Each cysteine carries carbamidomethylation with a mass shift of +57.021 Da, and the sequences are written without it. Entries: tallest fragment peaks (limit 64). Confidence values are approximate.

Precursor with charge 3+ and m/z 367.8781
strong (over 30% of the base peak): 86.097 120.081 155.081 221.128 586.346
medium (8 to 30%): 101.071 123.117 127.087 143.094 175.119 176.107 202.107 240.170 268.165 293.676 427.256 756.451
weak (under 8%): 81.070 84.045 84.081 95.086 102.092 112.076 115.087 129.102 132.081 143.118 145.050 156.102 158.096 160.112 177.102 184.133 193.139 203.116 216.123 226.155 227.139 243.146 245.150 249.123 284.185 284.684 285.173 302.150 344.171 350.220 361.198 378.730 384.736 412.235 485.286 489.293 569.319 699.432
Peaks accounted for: a2 221.128, internal-PG 155.081, y4 586.346, Imm-F 120.081, Imm-L/I 86.097, y6 756.451, y4²⁺ 293.676, y7²⁺ 427.256, internal-PGI 268.165, y1 175.119, internal-PG-CO 127.087, y2 361.198, y4-NH3 569.319, Imm-K-NH3 84.081, internal-PK 226.155, y5 699.432, y7³⁺ 285.173, b2 249.123, y3 489.293, y2-NH3 344.171, y3²⁺ 245.150, y5²⁺ 350.220, y6²⁺ 378.730, internal-FPG 302.150, internal-PKW 412.235
What it could be:
1. TFPGIPKWR	0.99
Modifications: none
Formula: C54H80N14O11
Theoretical neutral mass: 1100.6131 Da
Precursor error: -0.6 ppm
Source protein: Stromelysin-1 (MMP3, P08254)
Residues: 102-110
Residues the ladder does not order: T1-F2

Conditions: Sampled organism(s): Homo sapiens. The sample: strain: primary adipose-derived stem cells; medium: StemPro E8 serum- and albumin-free medium; time: 24 h preconditioning; method: nanoUPLC C18 reversed phase, Q Exactive Plus, positive mode, label-free. For digestion, trypsin was used. Fragmented by HCD.